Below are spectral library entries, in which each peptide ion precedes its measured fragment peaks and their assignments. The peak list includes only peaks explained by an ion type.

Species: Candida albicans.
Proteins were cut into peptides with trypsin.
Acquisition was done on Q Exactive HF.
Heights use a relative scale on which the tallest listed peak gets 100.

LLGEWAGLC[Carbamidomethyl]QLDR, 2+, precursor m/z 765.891
159.091	15	imm W
175.119	17	y1
199.180	49	a2
227.175	27	b2
284.196	12	b3
300.155	14	int LGE
373.149	14	int GEW
385.244	8	a4
413.238	13	b4
551.260	7	y9-NH3 2+
559.774	7	y9 2+
599.319	8	b5
670.354	7	b6
691.316	23	y5
804.403	13	y6
861.422	100	y7
932.458	73	y8
1118.538	66	y9
1304.599	57	y11
Estimated confidence: 99%